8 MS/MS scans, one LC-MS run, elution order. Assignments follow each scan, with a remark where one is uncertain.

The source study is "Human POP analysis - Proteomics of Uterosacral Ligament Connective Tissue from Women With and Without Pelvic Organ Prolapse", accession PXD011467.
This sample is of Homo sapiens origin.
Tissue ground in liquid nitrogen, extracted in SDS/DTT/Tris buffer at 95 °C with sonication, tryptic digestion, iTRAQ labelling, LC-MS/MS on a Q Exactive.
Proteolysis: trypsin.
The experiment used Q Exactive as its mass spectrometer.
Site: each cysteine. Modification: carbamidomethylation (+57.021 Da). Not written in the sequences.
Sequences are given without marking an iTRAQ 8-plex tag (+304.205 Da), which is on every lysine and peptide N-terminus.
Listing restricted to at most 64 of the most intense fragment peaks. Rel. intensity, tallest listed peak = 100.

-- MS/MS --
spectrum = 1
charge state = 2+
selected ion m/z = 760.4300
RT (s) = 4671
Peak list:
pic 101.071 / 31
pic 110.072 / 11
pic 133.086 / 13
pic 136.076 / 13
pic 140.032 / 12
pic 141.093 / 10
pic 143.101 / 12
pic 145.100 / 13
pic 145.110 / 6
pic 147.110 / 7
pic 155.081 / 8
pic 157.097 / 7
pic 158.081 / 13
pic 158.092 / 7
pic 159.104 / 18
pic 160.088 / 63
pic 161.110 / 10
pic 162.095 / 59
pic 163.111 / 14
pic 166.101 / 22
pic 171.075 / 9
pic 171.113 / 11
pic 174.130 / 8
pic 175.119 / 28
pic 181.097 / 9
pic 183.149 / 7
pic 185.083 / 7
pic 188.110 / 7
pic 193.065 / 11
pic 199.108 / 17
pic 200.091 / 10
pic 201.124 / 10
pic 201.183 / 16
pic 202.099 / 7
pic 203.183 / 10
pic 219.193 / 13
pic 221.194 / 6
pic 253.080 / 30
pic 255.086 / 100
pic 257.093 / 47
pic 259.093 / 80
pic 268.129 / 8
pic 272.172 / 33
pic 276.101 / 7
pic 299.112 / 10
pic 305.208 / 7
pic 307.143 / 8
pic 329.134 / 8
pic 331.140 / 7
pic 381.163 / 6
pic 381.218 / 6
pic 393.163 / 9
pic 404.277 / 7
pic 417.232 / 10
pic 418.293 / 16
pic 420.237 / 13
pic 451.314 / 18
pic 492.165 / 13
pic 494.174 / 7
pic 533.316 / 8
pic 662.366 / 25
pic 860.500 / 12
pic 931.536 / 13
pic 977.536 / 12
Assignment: DLEVVAATPTSL
Confidence in the match: 0.70
Not ruled out: something else (0.30)
Identified fragments:
  417.232 y(4)
  420.237 b(1)
  533.316 b(2)
  662.366 b(3)
  860.500 b(5)
  931.536 b(6)
  201.124 y(2)-H2O

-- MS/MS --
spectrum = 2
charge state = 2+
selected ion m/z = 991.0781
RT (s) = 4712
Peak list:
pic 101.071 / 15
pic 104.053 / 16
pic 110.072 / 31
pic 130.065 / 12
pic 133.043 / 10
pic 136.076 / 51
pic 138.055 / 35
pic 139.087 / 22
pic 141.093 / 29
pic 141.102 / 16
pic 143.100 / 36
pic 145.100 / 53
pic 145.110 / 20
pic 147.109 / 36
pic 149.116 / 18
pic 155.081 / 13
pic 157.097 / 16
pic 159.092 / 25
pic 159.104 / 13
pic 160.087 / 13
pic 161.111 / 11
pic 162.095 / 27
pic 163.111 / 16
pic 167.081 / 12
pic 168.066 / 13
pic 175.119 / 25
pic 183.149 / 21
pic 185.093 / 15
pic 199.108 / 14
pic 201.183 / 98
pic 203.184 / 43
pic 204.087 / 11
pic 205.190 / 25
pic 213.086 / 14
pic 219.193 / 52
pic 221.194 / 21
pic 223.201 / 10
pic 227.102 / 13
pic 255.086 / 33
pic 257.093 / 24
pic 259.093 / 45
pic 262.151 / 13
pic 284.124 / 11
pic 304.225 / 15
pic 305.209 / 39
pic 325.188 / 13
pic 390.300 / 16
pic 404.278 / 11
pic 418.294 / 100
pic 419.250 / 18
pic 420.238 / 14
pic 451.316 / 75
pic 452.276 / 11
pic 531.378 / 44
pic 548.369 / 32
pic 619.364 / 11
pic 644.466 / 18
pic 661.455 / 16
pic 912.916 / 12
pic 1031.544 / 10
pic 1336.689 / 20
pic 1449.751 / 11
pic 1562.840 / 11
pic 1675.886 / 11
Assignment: LLIYAASTLQSGVPSR selected as M+1
Confidence in the match: 0.65
Not ruled out: something else (0.35)
Identified fragments:
  175.119 y(1)
  262.151 y(2)
  1031.544 y(10)
  1336.689 y(13)
  1449.751 y(14)
  1562.840 y(15)
  418.294 b(1)
  531.378 b(2)
  644.466 b(3)
  390.300 a(1)
  101.071 immonium Q
  136.076 immonium Y
  305.209 cleaved tag

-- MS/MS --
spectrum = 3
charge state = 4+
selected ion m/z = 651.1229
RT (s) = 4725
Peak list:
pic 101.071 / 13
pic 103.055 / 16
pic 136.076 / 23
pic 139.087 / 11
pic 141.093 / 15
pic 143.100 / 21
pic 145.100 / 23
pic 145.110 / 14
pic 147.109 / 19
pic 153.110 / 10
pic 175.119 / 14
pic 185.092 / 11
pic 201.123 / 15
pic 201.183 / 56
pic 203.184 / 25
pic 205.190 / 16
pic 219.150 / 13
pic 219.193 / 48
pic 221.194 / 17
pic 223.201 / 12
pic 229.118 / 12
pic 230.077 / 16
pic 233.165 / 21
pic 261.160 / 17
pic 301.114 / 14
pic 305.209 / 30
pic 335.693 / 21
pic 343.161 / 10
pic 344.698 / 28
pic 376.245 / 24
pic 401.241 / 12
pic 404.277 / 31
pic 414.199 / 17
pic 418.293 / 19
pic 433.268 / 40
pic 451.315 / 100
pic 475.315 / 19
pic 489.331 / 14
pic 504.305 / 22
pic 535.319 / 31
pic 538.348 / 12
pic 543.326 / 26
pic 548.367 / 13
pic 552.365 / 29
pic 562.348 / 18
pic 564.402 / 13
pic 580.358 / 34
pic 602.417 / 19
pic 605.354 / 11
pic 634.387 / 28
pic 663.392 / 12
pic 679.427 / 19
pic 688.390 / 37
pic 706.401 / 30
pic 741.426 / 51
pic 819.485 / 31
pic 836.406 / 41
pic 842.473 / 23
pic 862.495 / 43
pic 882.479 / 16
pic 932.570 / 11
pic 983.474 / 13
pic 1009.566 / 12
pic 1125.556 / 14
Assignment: QATTIIADNIIFLSDQTK selected as M+1
Confidence in the match: 0.95
Intensity explained: 29% | Bond coverage: 9 of 17 | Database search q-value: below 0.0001
Identified fragments:
  451.315 y(1)
  552.365 y(2)
  882.479 y(5)
  433.268 b(1)
  504.305 b(2)
  605.354 b(3)
  706.401 b(4)
  819.485 b(5)
  932.570 b(6)
  663.392 y(3)-NH3
  688.390 b(4)-H2O
  301.114 internal ADN
  343.161 internal DNI
  414.199 internal IADN
  101.071 immonium Q
  305.209 cleaved tag

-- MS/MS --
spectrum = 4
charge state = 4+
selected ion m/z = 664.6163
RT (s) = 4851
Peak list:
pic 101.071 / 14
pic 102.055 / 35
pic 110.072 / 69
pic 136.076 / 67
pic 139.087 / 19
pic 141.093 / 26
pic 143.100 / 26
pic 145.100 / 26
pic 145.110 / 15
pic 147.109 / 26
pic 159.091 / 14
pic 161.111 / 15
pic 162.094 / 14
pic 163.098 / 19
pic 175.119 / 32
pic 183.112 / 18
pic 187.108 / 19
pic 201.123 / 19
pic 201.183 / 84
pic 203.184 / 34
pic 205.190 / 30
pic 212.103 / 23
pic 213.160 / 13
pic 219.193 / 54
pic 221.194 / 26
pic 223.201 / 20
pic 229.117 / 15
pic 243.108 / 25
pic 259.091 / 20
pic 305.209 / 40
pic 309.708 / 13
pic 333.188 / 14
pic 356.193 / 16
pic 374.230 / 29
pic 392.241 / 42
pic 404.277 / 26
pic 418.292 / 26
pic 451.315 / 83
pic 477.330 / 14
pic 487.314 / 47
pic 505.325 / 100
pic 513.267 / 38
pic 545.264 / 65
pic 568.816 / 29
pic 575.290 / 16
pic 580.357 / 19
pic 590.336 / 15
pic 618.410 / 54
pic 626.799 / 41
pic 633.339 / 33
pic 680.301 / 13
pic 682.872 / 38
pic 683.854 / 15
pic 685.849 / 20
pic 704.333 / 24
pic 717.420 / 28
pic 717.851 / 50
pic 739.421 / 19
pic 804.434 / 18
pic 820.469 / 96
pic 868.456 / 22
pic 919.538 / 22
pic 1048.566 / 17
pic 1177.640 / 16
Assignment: SLLSDVEELVEKENQASR selected as M+1
Confidence in the match: 0.99
Intensity explained: 37% | Bond coverage: 14 of 17 | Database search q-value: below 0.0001
Identified fragments:
  175.119 y(1)
  333.188 y(3)
  575.290 y(5)
  704.333 y(6)
  568.816 y(7)++
  633.339 y(8)++
  682.872 y(9)++
  739.421 y(10)++
  868.456 y(12)++
  392.241 b(1)
  505.325 b(2)
  618.410 b(3)
  820.469 b(5)
  919.538 b(6)
  1048.566 b(7)
  1177.640 b(8)
  487.314 b(2)-H2O
  477.330 a(2)
  101.071 immonium Q
  102.055 immonium E
  305.209 cleaved tag

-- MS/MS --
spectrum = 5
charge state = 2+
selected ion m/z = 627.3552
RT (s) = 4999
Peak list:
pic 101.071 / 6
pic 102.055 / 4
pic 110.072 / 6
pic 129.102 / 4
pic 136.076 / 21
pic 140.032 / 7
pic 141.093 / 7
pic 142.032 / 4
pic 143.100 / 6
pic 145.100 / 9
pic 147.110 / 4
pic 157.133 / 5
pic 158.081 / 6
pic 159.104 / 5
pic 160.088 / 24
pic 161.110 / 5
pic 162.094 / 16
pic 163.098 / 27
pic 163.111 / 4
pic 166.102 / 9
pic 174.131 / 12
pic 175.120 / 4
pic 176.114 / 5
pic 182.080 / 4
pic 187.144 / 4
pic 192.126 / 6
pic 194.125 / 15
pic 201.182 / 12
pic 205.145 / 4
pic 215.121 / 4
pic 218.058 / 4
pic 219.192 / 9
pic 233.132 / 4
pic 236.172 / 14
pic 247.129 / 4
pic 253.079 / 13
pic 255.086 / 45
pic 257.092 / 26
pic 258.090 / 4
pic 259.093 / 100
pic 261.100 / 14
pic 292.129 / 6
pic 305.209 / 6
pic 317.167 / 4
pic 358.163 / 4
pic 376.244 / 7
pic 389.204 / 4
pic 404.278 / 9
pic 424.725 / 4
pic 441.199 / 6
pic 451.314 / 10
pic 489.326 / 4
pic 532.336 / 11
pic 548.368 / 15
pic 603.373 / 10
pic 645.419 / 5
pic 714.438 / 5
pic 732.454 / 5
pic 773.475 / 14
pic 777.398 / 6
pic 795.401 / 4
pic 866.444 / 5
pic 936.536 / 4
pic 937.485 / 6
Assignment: ALNLGYALD
Confidence in the match: 0.70
Not ruled out: something else (0.30)
Identified fragments:
  247.129 y(2)
  376.244 b(1)
  489.326 b(2)
  603.373 b(3)
  773.475 b(5)
  936.536 b(6)
  136.076 immonium Y
  305.209 cleaved tag

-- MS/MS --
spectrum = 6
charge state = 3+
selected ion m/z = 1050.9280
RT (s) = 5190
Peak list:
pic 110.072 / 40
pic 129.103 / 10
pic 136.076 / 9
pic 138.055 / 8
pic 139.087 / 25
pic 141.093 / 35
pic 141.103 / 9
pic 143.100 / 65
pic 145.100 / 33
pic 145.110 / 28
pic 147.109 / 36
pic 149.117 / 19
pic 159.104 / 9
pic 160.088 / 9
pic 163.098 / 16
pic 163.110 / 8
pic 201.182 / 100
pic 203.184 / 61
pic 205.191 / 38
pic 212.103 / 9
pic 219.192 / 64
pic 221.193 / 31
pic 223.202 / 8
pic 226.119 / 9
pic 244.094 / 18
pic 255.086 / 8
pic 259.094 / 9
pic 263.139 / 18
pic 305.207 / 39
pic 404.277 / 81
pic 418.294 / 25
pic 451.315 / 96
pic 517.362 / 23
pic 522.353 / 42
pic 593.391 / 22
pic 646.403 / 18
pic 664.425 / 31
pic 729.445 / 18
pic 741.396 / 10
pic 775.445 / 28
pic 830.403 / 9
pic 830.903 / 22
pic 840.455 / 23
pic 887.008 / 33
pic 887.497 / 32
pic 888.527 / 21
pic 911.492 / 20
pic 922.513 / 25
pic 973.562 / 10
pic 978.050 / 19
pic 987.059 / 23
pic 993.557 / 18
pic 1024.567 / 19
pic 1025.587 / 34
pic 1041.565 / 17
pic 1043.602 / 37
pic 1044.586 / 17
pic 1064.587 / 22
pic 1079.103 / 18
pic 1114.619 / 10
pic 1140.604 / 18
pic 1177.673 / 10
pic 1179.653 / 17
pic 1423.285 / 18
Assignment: VLEELHKAEDSLLAAEEAAAK selected as M+1
Confidence in the match: 0.99
Intensity explained: 42% | Bond coverage: 16 of 20 | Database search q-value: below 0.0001
Identified fragments:
  451.315 y(1)
  522.353 y(2)
  593.391 y(3)
  664.425 y(4)
  922.513 y(6)
  993.557 y(7)
  1064.587 y(8)
  1177.673 y(9)
  404.277 b(1)
  517.362 b(2)
  646.403 b(3)
  775.445 b(4)
  888.527 b(5)
  1025.587 b(6)
  729.445 b(7)++
  887.008 b(10)++
  987.059 b(12)++
  1043.602 b(13)++
  1079.103 b(14)++
  1114.619 b(15)++
  1179.653 y(17)-NH3++
  978.050 b(12)-H2O++
  1044.586 p-H2O+++
  110.072 immonium H

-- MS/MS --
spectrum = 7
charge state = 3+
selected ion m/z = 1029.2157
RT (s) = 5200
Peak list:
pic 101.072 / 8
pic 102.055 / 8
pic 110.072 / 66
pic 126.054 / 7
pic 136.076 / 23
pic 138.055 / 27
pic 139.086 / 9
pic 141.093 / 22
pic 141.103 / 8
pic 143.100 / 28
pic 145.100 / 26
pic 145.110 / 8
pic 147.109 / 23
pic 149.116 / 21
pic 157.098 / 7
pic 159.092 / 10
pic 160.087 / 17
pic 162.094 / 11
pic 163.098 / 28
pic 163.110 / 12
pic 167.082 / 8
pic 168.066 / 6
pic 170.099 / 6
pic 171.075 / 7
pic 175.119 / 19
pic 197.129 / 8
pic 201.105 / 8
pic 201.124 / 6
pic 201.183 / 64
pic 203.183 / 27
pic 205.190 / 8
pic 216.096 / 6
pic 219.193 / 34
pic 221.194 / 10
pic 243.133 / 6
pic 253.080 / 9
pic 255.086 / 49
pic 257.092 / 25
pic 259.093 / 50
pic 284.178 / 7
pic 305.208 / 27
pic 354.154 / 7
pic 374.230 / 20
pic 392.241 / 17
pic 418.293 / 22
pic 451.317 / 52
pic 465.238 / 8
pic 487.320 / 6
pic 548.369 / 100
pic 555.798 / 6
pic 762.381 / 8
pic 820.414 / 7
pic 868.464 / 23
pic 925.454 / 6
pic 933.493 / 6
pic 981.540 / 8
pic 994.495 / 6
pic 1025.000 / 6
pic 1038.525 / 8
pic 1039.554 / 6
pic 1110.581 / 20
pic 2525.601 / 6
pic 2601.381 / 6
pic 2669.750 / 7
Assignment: SLFTDLEAENDVLHCVAFAVPK selected as M+2
Confidence in the match: 0.90
Intensity explained: 30% | Bond coverage: 7 of 21 | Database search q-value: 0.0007
Identified fragments:
  451.317 y(1)
  548.369 y(2)
  392.241 b(1)
  868.464 b(5)
  981.540 b(6)
  1110.581 b(7)
  1025.000 b(15)++
  487.320 b(2)-H2O
  465.238 internal DVLH
  102.055 immonium E
  110.072 immonium H
  305.208 cleaved tag

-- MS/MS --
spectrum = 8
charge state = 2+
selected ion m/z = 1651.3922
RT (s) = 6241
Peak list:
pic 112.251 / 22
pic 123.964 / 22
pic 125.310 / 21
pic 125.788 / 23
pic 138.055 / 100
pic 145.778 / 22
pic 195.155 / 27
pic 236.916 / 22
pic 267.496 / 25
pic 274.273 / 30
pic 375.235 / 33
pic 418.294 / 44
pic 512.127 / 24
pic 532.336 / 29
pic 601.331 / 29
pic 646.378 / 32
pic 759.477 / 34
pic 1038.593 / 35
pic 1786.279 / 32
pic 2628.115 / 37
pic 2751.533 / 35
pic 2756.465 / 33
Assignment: LNNLTFLYLDHNALESVPLNLPESLR selected as M+2
Confidence in the match: 0.45
Not ruled out: LNNLTFLYLDHN[+0.9840]ALESVPLNLPESLR selected as M+1 (0.45)
The extra dalton could be deamidation or an isotope peak.
Identified fragments for the leading candidate:
  375.235 y(3)
  601.331 y(5)
  1038.593 y(9)
  418.294 b(1)
  532.336 b(2)
  646.378 b(3)
  759.477 b(4)